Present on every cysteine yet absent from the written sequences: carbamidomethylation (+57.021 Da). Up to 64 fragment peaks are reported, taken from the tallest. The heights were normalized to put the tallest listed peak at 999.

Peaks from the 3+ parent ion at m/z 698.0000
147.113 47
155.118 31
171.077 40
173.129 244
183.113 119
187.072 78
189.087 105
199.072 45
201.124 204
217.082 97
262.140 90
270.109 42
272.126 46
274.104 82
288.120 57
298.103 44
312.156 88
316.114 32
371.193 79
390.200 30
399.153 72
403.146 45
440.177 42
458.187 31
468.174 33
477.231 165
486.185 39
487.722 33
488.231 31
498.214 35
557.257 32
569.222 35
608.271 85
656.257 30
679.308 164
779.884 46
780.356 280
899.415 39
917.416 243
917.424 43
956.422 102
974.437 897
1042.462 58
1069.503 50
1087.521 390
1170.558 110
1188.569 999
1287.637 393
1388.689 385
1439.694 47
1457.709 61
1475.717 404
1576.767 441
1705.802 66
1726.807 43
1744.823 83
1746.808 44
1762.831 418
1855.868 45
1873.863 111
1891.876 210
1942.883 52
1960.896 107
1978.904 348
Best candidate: LSEGETSTVTIGHTAMSQDK (confidence 0.99)
Chemical formula: C85H142N24O35S | Theoretical neutral mass: 2090.9790 Da | Precursor mass error: -0.4 ppm | Intensity explained: 90% | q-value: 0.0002 | Precursor neutral mass: 2090.978 Da | Residues the ladder does not order: none
Peak identities: [(147.113, "y1"), (171.077, "int TS-H2O"), (173.129, "a2"), (183.113, "b2-H2O"), (187.072, "int EG"), (189.087, "int TS"), (199.072, "int SE-H2O"), (201.124, "b2"), (217.082, "int SE"), (262.140, "y2"), (270.109, "int GET-H2O"), (274.104, "int SEG"), (288.120, "int GET"), (298.103, "int EGE-H2O"), (312.156, "b3-H2O"), (316.114, "int EGE"), (390.200, "y3"), (403.146, "int SEGE"), (477.231, "y4"), (487.722, "y9^2+"), (608.271, "y5"), (679.308, "y6"), (779.884, "y15-H2O^2+"), (780.356, "y7"), (917.416, "y8"), (956.422, "y9-H2O"), (974.437, "y9"), (1069.503, "y10-H2O"), (1087.521, "y10"), (1170.558, "y11-H2O"), (1188.569, "y11"), (1287.637, "y12"), (1388.689, "y13"), (1457.709, "y14-H2O"), (1475.717, "y14"), (1576.767, "y15"), (1705.802, "y16"), (1744.823, "y17-H2O"), (1762.831, "y17"), (1873.863, "y18-H2O"), (1891.876, "y18"), (1960.896, "y19-H2O"), (1978.904, "y19")]

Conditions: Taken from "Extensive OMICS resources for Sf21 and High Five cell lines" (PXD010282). Organisms in this study: Spodoptera frugiperda and Trichoplusia ni. Sample details: strain: High Five; material: cells; extract: tryptic peptides, high pH reversed-phase prefractionated; method: MaxQuant Andromeda peak list, HCD FTMS. Protein cleavage by trypsin. Peaks come from MaxQuant's processed lists, in which most multiply charged fragments are given as 1+.